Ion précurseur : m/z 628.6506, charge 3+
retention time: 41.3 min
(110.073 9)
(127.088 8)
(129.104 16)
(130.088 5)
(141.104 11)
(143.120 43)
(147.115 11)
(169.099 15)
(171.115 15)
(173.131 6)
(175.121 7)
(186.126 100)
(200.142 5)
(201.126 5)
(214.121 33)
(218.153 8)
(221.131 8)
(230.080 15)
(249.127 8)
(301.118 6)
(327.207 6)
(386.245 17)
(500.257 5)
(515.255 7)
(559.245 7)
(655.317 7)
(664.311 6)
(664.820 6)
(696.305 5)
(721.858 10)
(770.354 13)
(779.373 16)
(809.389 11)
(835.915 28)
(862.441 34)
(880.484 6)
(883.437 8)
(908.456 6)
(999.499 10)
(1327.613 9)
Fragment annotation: [(147.115, "y1"), (218.153, "y2"), (386.245, "y4"), (862.441, "y8"), (999.499, "y9"), (500.257, "y9^2"), (721.858, "y13^2"), (779.373, "y14^2"), (835.915, "y15^2"), (214.121, "b2"), (327.207, "b3"), (129.104, "y1-H2O"), (130.088, "y1-NH3"), (200.142, "y2-H2O"), (201.126, "y2-NH3"), (186.126, "a2"), (141.104, "internal-PA-CO"), (169.099, "internal-PA"), (230.080, "internal-DN"), (110.073, "imm H")]
Peptide: NVLDNTDIHPESYPAAK
Estimated probability: 99%
Theoretical neutral mass: 1882.9061 Da
Precursor mass error: +12.7 ppm
Matched intensity: 66%
Cleavages seen: 8 of 16
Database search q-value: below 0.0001
From protein: RNA-binding transcriptional accessory protein (KII88_06295, A0AB35FZN1)
Protein positions: 562-578
Taxon: Leuconostoc gelidum
Precursor neutral mass: 1882.930 Da

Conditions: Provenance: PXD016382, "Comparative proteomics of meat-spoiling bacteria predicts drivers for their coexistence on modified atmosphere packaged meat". Experimental condition: material: bacterial cells; medium: meat simulation medium; time: exponential growth phase. Protein cleavage by trypsin. The fragmentation method was HCD, and the measurements were made on Q Exactive HF-X.